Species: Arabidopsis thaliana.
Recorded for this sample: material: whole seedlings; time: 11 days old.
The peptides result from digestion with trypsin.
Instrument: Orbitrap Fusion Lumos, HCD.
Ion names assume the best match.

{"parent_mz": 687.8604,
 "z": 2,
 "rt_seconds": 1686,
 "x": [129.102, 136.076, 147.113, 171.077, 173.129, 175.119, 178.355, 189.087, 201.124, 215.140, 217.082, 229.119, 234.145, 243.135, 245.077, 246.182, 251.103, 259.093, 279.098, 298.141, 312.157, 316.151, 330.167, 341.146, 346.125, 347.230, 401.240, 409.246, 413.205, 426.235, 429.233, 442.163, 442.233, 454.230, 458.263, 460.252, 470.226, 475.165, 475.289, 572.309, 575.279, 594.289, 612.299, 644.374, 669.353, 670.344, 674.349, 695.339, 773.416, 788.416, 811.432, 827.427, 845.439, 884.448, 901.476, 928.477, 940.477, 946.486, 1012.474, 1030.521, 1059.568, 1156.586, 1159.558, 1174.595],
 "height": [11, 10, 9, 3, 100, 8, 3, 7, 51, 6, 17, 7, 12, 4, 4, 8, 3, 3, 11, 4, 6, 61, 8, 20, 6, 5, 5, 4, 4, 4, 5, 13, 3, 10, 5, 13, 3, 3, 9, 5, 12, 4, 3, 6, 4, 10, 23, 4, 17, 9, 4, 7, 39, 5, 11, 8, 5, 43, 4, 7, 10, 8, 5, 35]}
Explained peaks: {"y1-H2O": 129.102, "y1": 147.113, "a2": 173.129, "b2": 201.124, "internal LT": 215.140, "internal DL": 229.119, "y2": 234.145, "b3-H2O": 298.141, "internal DLT-H2O": 312.157, "b3": 316.151, "internal DLT": 330.167, "internal PDQ": 341.146, "y3": 347.230, "a4": 401.240, "b4": 429.233, "internal PDQI": 454.230, "y4-NH3": 458.263, "y4": 475.289, "y5-H2O": 572.309, "y6-H2O": 669.353, "b7-H2O": 670.344, "y7": 788.416, "y8-H2O": 827.427, "y8": 845.439, "y9-H2O": 928.477, "y9": 946.486, "y10": 1059.568, "y11-H2O": 1156.586, "y11": 1174.595}
Rank 1: TVDLTGTPDQISK [0.99]
Modifications: none
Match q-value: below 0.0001
Neutral mass: 1373.706 Da